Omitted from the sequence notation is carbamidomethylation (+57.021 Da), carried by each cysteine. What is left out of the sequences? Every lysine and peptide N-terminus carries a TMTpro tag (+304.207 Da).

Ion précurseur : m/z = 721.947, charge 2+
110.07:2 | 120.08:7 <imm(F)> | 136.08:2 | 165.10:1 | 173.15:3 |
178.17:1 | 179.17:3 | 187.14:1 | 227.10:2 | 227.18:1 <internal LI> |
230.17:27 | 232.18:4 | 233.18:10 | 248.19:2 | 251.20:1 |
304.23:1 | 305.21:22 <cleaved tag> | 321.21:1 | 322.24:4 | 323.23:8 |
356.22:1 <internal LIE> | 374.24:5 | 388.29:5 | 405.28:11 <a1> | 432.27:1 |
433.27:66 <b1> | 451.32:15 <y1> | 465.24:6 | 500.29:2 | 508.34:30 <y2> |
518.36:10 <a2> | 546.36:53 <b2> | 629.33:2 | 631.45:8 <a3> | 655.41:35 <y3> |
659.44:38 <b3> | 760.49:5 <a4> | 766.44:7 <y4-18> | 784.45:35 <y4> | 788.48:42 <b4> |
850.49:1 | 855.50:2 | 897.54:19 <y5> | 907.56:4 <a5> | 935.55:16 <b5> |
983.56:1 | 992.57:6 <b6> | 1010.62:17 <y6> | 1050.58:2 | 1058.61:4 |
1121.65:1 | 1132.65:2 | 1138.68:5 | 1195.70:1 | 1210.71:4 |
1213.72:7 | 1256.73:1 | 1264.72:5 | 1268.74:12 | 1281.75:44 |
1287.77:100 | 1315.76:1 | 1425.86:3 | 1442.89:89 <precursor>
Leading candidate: QLIEFGK
Conf.: near certain
Modified residues: only the fixed ones
Elemental formula: C55[13C]14H113N11[15N]4O17
Share of listed intensity explained: 65%
Cleavages seen: 6 of 6
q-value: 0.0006
Source protein: LOW QUALITY PROTEIN: coiled-coil domain-containing protein 141 (CCDC141, A0A9F2N2T5)
Protein positions: 992-998
Organism: Python bivittatus
Precursor neutral mass: 1441.879 Da

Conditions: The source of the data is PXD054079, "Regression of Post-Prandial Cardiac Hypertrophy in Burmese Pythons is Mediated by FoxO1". The sample material stems from Python bivittatus. Recorded for this sample: material: heart ventricle tissue; mixed: pooled feeding timepoints (TMT multiplex). Digestion enzyme: trypsin. Data acquired on Q Exactive HF-X. The peak lists were processed by MaxQuant, which moves fragments of known charge to their 1+ m/z.